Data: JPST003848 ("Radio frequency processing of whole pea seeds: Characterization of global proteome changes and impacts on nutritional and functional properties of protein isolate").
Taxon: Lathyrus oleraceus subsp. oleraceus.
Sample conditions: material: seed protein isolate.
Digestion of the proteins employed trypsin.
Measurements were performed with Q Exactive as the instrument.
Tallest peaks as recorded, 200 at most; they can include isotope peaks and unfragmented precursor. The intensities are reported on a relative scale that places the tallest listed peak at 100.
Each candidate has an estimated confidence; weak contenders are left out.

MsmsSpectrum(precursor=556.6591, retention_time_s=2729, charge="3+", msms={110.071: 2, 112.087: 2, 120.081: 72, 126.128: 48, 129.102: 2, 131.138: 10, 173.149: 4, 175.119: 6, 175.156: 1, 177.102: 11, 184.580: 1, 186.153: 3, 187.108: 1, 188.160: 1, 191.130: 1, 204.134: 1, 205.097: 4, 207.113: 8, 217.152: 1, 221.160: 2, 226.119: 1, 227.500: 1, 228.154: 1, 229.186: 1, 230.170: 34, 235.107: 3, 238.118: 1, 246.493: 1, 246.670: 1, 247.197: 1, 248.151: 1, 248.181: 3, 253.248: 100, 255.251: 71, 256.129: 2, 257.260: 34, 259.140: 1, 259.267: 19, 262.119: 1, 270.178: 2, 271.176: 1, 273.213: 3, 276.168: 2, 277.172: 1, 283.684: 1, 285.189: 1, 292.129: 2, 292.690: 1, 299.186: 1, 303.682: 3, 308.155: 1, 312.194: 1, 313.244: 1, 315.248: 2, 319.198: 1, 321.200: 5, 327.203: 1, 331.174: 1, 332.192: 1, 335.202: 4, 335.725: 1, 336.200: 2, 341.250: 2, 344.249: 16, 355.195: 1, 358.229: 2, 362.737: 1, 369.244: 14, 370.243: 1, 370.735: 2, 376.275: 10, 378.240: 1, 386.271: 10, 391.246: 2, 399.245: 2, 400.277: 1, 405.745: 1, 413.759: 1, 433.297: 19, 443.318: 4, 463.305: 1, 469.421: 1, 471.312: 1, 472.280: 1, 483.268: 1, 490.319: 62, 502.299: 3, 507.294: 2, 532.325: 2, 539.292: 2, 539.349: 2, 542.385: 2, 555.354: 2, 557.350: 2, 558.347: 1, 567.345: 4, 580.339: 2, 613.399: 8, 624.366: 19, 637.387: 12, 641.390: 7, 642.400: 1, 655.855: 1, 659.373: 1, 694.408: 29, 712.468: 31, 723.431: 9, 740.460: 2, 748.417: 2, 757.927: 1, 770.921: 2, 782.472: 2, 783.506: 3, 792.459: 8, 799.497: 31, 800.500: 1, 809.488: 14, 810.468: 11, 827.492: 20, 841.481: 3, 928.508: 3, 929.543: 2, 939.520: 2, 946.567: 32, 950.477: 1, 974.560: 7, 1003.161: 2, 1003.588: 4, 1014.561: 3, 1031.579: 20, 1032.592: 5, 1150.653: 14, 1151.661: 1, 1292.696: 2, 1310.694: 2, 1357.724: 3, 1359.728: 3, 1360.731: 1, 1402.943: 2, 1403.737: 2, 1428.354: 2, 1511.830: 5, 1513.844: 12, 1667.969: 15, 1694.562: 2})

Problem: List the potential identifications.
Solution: (+229.16)-RPTGVSFGFGGK(+229.16)
Assignment confidence: 99%
Alternatives: none found

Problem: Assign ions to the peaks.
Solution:
ion	m/z
immonium F	120.081
y3	490.319
reporter ion	126.128
cleaved tag	230.170
a7	946.567
a5	712.468
a6	799.497
y5	694.408
b6	827.492
b8	1031.579
b4-NH3	624.366
y2	433.297
parent	1667.969
b6-H2O	809.488
y4	637.387
b6-NH3	810.468
y1	376.275
reporter ion	131.138
b1	386.271
b5-NH3	723.431
a4	613.399
b7	974.560
b4	641.390
b4(2+)	321.200
b8 iso1	1032.592
a8	1003.588
b3-NH3	567.345
y7	928.508
y6	841.481
b8-NH3	1014.561
b5	740.460
int PTG	256.129
int SFG	292.129
b11	1292.696
immonium R-NH3	112.087
b8-H2O(2+)	507.294
b5(2+)	370.735
b3-H2O(2+)	283.684
b4-H2O(2+)	312.194
int PTGV	355.195
int GFG	262.119
b3(2+)	292.690
y4(2+)	319.198
int PTG-H2O	238.118
y2(2+)	217.152
a6 iso1	800.500

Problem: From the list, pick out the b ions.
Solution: b1, b3, b4, b5, b6, b7, b8 and b11.

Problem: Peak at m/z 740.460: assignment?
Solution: For m/z 740.460, the assignment is b5: the first 5 residues (RPTGV), charge 1+.

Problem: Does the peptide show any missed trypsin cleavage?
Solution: No site was missed.

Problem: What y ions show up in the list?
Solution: y1, y2, y3, y4, y5, y6 and y7.